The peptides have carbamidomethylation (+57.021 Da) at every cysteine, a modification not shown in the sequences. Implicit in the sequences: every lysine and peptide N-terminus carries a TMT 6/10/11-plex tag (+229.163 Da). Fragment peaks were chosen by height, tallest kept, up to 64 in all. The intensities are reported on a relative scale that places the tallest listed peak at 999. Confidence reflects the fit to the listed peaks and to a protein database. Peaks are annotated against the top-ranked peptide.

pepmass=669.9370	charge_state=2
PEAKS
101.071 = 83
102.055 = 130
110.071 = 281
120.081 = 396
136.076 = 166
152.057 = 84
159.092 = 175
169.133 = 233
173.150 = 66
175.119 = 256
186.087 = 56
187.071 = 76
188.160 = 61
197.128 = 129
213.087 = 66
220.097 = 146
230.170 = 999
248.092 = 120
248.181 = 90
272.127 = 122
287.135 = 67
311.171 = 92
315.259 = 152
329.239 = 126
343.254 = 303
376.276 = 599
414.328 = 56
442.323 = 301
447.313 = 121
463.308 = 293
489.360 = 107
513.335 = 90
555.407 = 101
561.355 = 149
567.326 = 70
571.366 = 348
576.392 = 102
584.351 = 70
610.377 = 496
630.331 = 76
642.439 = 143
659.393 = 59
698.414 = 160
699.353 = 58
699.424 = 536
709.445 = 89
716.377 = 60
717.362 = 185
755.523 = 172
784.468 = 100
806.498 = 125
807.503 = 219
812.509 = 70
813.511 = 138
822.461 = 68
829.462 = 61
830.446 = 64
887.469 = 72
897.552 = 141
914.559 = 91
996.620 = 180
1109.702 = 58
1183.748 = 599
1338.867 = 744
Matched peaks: {"y1": 175.119, "y5": 584.351, "y7": 784.468, "y8": 897.552, "y9": 996.620, "b1": 343.254, "b2": 442.323, "b3": 555.407, "b4": 642.439, "b5": 755.523, "y5-17": 567.326, "a1": 315.259, "a2": 414.328, "precursor": 1338.867, "intact tag": 230.170}
Putative IDs:
1. LVLSLPVNVR: 99%
Mods: only the fixed ones | Chemical formula: C59[13C]4H112N15[15N]O15 | Calculated monoisotopic mass: 1337.8598 Da | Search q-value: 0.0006 | Taxon: Homo sapiens | Observed mass: 1337.859 Da

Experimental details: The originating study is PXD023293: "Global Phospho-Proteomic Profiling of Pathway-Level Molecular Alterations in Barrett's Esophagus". The sample was taken from Homo sapiens. Conditions of this sample: material: esophageal biopsy; multiplexed: Barrett's esophagus, paired adjacent normal and non-Barrett's control biopsies. The sample was digested using trypsin. Instrument used: Q Exactive HF-X. The peak lists were processed by MaxQuant, which moves fragments of known charge to their 1+ m/z.